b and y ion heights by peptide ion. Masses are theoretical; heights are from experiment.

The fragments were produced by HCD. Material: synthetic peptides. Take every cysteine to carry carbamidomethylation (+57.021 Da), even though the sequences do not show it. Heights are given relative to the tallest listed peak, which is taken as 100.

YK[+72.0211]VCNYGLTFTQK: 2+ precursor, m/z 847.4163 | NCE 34
147.113;31 [y1],
275.171;19 [y2],
364.187;100 [b2],
376.219;24 [y3],
463.255;28 [b3],
624.335;25 [y5],
794.441;27 [y7],
957.504;33 [y8]

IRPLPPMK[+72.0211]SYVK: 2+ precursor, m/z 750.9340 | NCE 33
147.113;85 [y1],
246.181;37 [y2],
270.192;57 [b2],
337.721;16 [b6(2+)],
409.245;13 [y3],
480.329;74 [b4],
496.277;15 [y4],
503.299;34 [b8(2+)],
511.273;12 [y8(2+)],
546.815;23 [b9(2+)],
628.347;16 [b10(2+)],
805.475;30 [b7],
924.486;18 [y7],
1005.591;32 [b8],
1021.539;100 [y8],
1092.623;43 [b9],
1231.676;64 [y10],
1255.687;69 [b10],
1354.755;40 [b11]

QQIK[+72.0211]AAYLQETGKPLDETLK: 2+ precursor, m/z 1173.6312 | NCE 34
147.113;9 [y1],
257.124;48 [b2],
260.197;4 [y2],
361.245;13 [y3],
370.208;38 [b3],
490.287;14 [y4],
570.325;7 [b4],
605.314;11 [y5],
641.362;11 [b5],
712.399;7 [b6],
815.451;100 [y7],
875.462;6 [b7],
943.546;6 [y8],
989.031;4 [y17(2+)],
1000.567;22 [y9],
1101.615;29 [y10],
1230.658;19 [y11],
1358.716;12 [y12],
1471.800;28 [y13],
1634.864;24 [y14],
1705.901;19 [y15],
1776.938;21 [y16],
1977.054;6 [y17]